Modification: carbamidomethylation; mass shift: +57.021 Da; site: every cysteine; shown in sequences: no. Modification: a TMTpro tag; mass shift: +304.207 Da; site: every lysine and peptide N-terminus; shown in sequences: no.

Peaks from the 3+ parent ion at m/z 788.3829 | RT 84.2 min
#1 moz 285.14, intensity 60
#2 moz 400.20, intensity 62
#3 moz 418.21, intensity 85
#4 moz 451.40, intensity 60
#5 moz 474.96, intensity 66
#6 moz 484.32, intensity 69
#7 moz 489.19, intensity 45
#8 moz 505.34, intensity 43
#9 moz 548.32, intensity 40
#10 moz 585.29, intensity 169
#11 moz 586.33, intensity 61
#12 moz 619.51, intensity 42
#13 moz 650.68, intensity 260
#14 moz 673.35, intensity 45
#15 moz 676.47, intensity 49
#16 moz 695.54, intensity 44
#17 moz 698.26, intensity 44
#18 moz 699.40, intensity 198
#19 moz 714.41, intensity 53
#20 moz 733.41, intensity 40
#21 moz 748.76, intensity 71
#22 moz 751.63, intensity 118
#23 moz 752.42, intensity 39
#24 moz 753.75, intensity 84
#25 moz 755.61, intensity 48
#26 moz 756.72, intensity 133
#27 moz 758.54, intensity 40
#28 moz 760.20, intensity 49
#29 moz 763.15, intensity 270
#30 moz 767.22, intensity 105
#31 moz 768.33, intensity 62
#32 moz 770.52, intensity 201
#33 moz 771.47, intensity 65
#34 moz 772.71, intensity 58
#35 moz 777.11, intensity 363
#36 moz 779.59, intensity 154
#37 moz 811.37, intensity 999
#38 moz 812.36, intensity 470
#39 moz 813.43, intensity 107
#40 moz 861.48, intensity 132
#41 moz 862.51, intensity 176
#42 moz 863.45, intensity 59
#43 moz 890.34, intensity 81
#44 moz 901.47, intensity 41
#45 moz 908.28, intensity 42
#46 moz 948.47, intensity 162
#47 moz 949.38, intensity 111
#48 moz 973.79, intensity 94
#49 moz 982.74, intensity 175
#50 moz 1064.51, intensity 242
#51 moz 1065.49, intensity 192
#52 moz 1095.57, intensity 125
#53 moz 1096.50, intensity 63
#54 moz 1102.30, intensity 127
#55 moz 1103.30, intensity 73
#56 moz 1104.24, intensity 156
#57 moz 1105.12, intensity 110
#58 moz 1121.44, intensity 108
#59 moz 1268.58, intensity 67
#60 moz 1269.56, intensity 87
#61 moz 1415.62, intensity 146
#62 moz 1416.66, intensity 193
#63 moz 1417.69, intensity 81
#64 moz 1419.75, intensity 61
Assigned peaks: 400.20 -> y3, 585.29 -> y5, 714.41 -> y6, 811.37 -> y7, 948.47 -> y8, 474.96 -> y8^2, 1095.57 -> y9, 548.32 -> y9^2, 650.68 -> y11^2, 751.63 -> y13^2, 901.47 -> y17^2, 418.21 -> b1, 505.34 -> b2, 676.47 -> b5, 733.41 -> b6, 862.51 -> b7, 1064.51 -> b9, 1121.44 -> b10, 1268.58 -> b11, 1415.62 -> b12, 777.11 -> b13^2, 890.34 -> b15^2, 982.74 -> b17^2, 285.14 -> y2-18, 586.33 -> y5 iso1, 812.36 -> y7 iso1, 863.45 -> b7 iso1, 1065.49 -> b9 iso1, 1096.50 -> y9 iso1
Candidate peptides:
* LSGGGGESDGFFHPEGQPQR, secure, 99%
PTMs: only the fixed ones; Molecular formula: C96[13C]7H152N28[15N]2O34; Calculated monoisotopic mass: 2362.1263 Da; Error: +0.3 ppm; Matched intensity: 58%; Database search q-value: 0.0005; Protein: RNA-binding protein 33 (RBM33, Q96EV2); Position in protein: 990-1009; Precursor neutral mass: 2362.127 Da; Order not shown by the fragments: S8-D9, G16-Q17, P18-R20

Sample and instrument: The material is from Homo sapiens. Sample conditions: strain: HEK293; material: streptavidin pulldown of cell lysate; extract: biotinylated proteins (BASU proximity labelling, streptavidin enrichment); mixed conditions: ZIKV sfRNA-BoxB or control RNA motif, Zika virus or mock infection. The proteins underwent trypsin digestion. The instrument was Q Exactive HF, and the fragmentation method was CID. Fragment masses are of low resolution, good to about 0.5 m/z.